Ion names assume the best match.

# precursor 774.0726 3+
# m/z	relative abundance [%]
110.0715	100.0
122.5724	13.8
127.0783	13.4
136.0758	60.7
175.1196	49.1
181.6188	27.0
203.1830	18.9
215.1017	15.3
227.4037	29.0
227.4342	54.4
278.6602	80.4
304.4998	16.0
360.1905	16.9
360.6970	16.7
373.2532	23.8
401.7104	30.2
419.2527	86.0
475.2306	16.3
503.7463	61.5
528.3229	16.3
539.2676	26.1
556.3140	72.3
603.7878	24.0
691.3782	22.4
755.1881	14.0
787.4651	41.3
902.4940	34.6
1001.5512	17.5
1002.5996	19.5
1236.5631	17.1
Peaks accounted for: immonium H (110.0715) | immonium Y (136.0758) | y1 (175.1196) | internal-VD (215.1017) | b2++ (278.6602) | b3++ (360.1905) | y3 (373.2532) | b4-H2O++ (401.7104) | b5++ (475.2306) | b6++ (503.7463) | a2 (528.3229) | b7++ (539.2676) | b2 (556.3140) | b8++ (603.7878) | a3 (691.3782) | y7 (787.4651) | y8 (902.4940) | y9 (1001.5512)
Shortlist:
* [+304.2054]-GH[+57.0215]YTEGAELVDSVLDVVR [very weak, 35%]

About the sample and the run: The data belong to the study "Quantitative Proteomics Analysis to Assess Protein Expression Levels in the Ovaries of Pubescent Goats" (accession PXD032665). The sample was obtained from Capra hircus. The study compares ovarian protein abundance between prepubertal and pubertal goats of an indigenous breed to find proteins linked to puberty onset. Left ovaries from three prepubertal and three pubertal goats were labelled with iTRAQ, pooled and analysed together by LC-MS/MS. Experimental condition: strain: Anhui white goat; material: ovary; itraq mix: prepubertal and pubertal ovaries. Digestion was done with trypsin. Instrument = Q Exactive HF.